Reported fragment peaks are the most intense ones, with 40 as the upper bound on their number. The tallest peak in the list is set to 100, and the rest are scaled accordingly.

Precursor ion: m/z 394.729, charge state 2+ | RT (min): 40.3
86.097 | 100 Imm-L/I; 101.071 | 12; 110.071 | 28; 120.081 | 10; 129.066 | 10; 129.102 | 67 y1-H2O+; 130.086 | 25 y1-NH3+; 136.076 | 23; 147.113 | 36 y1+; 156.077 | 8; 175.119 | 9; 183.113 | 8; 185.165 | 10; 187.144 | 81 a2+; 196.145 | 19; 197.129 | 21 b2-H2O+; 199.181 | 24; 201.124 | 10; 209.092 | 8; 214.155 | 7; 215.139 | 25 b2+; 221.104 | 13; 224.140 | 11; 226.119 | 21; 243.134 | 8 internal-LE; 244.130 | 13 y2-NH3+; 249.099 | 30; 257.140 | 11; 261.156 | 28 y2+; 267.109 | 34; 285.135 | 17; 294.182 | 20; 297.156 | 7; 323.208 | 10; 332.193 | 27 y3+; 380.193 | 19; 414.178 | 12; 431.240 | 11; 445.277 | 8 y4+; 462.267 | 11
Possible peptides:
1. TLEIANK (0.98)
Modified residues: none
Calculated monoisotopic mass: 787.4440 Da
Bonds covered: 5 of 6
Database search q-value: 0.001
Organism: Fusobacterium nucleatum
Neutral mass: 787.443 Da

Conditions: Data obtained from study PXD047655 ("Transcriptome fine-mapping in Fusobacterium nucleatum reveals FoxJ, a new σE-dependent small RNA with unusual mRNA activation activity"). This one is from Fusobacterium nucleatum subsp. nucleatum ATCC 23726. Conditions of this sample: strain: ATCC 23726; material: cells; genome: NZ_CP028109.1. The protease here was trypsin. Fragmentation was carried out by HCD, with Orbitrap Fusion as the instrument.